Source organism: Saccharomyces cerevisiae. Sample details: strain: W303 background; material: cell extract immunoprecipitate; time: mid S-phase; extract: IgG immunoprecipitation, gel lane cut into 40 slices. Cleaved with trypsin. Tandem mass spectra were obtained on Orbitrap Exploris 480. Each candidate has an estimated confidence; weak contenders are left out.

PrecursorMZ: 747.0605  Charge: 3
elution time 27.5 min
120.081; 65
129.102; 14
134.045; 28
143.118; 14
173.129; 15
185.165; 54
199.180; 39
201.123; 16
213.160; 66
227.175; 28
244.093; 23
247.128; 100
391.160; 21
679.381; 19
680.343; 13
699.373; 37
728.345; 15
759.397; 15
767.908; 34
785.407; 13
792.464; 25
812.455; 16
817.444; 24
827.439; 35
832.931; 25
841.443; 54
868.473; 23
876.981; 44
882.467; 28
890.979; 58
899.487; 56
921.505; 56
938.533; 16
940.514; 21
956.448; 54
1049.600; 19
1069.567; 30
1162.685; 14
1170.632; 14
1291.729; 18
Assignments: 699.373 y5, 812.455 y6 +I, 899.487 y7 +S, 1170.632 y10 +TGI, 680.343 b6, 956.448 b8 +FE, 129.102 y1-H2O, 882.467 y7-NH3, 201.123 a2, 391.160 int(NFE), 120.081 immonium F
Top candidate: LDISHNFEITGISIYEFLK (confidence 90%)
Modifications: none; Monoisotopic mass: 2238.1572 Da; Matched intensity: 26%; Taxon: Saccharomyces cerevisiae; Precursor neutral mass: 2238.160 Da